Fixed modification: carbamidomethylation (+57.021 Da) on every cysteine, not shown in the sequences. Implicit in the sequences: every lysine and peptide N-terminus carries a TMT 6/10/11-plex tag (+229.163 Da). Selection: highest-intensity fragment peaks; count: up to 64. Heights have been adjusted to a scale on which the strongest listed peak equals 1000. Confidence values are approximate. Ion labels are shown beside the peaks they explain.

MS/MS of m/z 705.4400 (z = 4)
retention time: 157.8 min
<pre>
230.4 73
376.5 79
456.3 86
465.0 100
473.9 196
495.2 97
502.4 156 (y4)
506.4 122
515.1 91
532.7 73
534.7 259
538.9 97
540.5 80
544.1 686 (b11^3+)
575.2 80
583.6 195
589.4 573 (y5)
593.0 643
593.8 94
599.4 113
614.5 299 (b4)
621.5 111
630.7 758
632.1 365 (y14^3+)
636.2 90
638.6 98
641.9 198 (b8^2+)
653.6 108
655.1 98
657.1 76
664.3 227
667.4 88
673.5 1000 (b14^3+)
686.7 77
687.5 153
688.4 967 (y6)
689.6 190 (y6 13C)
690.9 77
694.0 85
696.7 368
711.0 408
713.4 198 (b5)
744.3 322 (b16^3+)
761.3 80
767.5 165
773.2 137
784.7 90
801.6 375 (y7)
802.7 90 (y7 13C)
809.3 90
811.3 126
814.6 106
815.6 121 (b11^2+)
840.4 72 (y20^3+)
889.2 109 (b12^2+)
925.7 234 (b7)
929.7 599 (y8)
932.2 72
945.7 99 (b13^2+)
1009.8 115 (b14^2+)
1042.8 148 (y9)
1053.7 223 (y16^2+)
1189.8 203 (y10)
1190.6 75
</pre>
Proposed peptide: ALTVVPDKHPLFLQLVSIITR
Conf.: near certain
Close rivals: none found
Formula: C127[13C]8H226N30[15N]2O32; Error: +2.1 ppm; Intensity explained: 54%; Protein: E3 ubiquitin-protein ligase HERC2 (PAPYR_6903, A0ABQ8UH86); Protein positions: 3216-3236; Precursor neutral mass: 2817.731 Da; Residues whose order the peaks leave open: L2-V4, P6-D7, H9-L11, I18-R21

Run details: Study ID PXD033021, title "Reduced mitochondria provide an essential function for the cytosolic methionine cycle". Sample: Paratrimastix pyriformis. Sample details: material: cells; tmt channels: differential centrifugation subcellular fractions (LOPIT). Protease: trypsin. Spectra were acquired by CID fragmentation; the instrument was Orbitrap Fusion. MS2 resolution: low (0.5 m/z tolerance).